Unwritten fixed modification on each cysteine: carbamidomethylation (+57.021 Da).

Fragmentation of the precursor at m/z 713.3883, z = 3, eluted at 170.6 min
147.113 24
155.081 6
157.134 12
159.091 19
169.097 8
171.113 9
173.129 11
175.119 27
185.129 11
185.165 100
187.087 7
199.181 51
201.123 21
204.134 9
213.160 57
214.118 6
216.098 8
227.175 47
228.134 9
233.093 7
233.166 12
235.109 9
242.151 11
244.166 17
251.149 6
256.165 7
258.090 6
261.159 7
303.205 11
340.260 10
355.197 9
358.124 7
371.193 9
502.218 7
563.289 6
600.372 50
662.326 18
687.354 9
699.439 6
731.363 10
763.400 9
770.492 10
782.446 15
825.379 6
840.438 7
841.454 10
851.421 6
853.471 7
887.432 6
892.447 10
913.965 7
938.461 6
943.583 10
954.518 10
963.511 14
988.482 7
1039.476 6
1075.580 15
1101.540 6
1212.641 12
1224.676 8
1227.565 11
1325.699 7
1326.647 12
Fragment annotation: y1 +K (147.113), y3 +GV (303.205), y6 +PSL (600.372), y7 +V (699.439), y10 +SW(+31.99)A (1075.580), y11 +H (1212.641), y17(2+) (913.965), y18(2+) +V (963.511), b2 +VI (213.160), a2 (185.165), internal AVPS (355.197), immonium W (159.091)
Likeliest peptide: VIVTADDVLHSW(+31.99)AVPSLGVK
Posterior probability: 0.40
Precursor neutral mass: 2137.143 Da

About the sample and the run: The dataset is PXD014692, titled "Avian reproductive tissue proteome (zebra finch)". The sample was obtained from Taeniopygia guttata. Conditions of this sample: run type: fraction series; extract: RIPA buffer protein extract, SDS-PAGE in-gel tryptic digest. Protease used: trypsin. MS instrument: Q Exactive | fragmentation: HCD.